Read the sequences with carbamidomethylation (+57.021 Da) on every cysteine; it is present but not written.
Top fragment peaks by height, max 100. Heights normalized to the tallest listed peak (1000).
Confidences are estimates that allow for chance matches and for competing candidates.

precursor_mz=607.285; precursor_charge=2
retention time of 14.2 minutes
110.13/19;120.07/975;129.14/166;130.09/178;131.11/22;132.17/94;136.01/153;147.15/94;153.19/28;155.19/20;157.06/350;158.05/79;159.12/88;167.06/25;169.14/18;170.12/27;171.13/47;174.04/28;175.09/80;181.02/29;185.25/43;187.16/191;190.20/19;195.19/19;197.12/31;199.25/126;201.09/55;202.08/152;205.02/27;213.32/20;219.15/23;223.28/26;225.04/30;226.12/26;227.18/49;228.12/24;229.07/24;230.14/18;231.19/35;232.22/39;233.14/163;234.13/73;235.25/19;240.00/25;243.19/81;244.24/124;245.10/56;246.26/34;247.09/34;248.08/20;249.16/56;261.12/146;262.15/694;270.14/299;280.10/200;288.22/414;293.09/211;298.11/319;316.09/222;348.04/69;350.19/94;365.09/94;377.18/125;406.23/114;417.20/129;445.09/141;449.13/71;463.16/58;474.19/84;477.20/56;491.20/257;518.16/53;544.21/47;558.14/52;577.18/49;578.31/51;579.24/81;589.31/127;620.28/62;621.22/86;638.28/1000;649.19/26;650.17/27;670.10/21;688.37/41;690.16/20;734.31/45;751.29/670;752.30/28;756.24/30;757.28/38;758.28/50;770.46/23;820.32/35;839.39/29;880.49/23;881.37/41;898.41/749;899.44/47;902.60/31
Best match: EWFLFNDSR
Posterior probability: 99%
Modified residues: none; Backbone bonds with an ion: 7 of 8; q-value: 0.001; Neutral mass: 1212.555 Da; Residues the ladder does not order: E1-W2
Identified fragments: {"y5": 638.28, "Imm-F": 120.07, "y7": 898.41, "y2": 262.15, "y6": 751.29, "a2": 288.22, "y1-H2O": 157.06, "b2-H2O": 298.11, "y4": 491.20, "b2": 316.09, "b3-H2O": 445.09, "y3": 377.18, "Imm-W": 159.12, "y5-NH3": 621.22, "y4-NH3": 474.19, "y1": 175.09, "y5-H2O": 620.28, "b3": 463.16, "y7 iso1": 899.44, "y6-NH3": 734.31, "y7-NH3": 881.37, "b6-NH3": 820.32, "y6 iso1": 752.30, "y7-H2O": 880.49}

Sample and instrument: The enzyme used for digestion was trypsin. Acquired on Orbitrap Fusion Lumos. Fragments were measured at unit resolution, so match them within 0.5 m/z.